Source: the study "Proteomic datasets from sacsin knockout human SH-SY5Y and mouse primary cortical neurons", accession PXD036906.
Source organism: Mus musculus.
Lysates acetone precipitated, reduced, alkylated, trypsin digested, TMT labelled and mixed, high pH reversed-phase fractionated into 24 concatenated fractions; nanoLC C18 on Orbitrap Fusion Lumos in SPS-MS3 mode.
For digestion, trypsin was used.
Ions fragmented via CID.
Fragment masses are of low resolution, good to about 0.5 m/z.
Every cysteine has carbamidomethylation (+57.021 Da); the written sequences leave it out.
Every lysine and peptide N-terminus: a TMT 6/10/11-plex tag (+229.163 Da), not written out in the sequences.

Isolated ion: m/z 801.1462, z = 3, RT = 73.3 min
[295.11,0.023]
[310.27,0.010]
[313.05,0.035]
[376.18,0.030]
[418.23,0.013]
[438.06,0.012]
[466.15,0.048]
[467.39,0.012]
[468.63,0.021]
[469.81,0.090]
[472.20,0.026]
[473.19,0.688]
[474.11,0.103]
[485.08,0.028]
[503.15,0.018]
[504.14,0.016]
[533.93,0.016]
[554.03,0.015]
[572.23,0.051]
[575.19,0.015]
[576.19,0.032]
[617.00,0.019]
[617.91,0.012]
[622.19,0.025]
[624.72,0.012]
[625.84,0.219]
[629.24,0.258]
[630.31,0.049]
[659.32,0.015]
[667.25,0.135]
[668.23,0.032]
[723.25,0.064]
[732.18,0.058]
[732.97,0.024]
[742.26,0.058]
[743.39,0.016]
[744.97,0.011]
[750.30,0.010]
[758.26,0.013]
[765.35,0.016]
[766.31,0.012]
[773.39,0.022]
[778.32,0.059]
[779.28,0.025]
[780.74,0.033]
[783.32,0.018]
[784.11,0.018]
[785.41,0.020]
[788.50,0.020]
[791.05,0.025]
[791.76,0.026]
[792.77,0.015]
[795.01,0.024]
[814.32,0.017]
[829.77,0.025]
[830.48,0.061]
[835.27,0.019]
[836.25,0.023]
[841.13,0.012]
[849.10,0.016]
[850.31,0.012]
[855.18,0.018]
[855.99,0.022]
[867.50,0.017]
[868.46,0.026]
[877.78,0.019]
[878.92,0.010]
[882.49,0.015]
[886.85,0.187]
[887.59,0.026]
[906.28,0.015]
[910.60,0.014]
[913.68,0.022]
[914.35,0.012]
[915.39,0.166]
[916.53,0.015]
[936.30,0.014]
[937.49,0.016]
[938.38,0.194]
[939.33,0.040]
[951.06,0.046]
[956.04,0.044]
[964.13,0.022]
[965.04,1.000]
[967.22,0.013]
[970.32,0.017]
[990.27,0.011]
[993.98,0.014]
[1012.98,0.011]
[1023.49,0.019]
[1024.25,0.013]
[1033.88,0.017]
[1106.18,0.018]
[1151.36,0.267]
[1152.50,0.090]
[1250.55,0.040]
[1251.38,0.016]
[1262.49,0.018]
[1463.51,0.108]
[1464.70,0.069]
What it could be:
1. PVQIPATSQPSQPVLGVPK: 0.99
PTMs: only the fixed ones
Monoisotopic mass: 2400.4146 Da
Error: +0.9 ppm
Share of listed intensity explained: 75%
Backbone bonds with an ion: 9 of 18
Protein: Microtubule-associated protein 6 (Map6, Q7TSJ2)
Location: 175-193
Species: Mus musculus
Observed mass: 2400.417 Da
Order taken from the database: P1-I4, P5-Q9, P10-Q12
Assigned peaks: y1 +K 376.18, y2 +P 473.19, y3 +V 572.23, y4 +G 629.24, y5 +L 742.26, y7 +PV 938.38, y7++ 469.81, y10 +PSQ 1250.55, y10++ 625.84, b4 667.25, b9 1151.36, b9++ 576.19, b12 +PSQ 1463.51, b12++ 732.18, b13++ +P 780.74, b14++ +V 830.48, b15++ +L 886.85, b17++ +GV 965.04, b12-H2O++ 723.25, b17-H2O++ 956.04, b16++ or y16-H2O++ 915.39, y2 isotope 474.11, y4 isotope 630.31, y5 isotope 743.39, y7 isotope 939.33, b9 isotope 1152.50, y10 isotope 1251.38, b12 isotope 1464.70